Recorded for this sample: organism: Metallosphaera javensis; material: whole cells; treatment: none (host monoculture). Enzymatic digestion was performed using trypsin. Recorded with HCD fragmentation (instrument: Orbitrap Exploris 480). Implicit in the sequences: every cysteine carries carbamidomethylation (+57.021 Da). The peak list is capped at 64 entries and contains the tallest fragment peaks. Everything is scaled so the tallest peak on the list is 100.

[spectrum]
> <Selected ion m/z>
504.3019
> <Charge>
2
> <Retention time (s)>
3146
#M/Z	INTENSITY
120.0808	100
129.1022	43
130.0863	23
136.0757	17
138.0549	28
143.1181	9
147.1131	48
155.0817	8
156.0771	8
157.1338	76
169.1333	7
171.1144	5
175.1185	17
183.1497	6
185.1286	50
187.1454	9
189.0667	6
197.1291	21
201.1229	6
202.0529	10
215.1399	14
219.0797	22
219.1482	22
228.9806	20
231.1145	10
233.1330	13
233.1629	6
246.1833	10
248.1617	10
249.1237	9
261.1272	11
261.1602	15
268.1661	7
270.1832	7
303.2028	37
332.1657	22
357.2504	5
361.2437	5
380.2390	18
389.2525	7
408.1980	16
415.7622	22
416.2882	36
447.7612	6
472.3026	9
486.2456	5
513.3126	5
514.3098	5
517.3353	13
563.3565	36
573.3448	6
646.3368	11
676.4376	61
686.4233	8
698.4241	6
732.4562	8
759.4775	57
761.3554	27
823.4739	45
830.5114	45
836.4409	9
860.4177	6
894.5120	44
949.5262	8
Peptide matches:
1. LAM(ox)LFLGVK (99%)
Modified residues: oxidation on M3 | Chemical formula: C48H82N10O11S | Precursor mass error: +0.7 ppm | Share of listed intensity explained: 70% | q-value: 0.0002
Ions assigned:
120.08	Imm-F
129.10	y1-H2O
130.09	y1-NH3
143.12	int LG-CO
147.11	y1
157.13	a2
171.11	int LG
185.13	b2
219.08	int AM(ox)
233.13	int M(ox)L-CO
246.18	y2
261.13	int M(ox)L
261.16	int LF
268.17	b3-CH4SO
270.18	int LGV
303.20	y3
332.17	b3
408.20	int M(ox)LF
415.76	y8-CH4SO²⁺
416.29	y4
447.76	y8²⁺
472.30	p-CH4SO²⁺
563.36	y5
676.44	y6
698.42	b7-CH4SO
759.48	y7-CH4SO
823.47	y7
830.51	y8-CH4SO
894.51	y8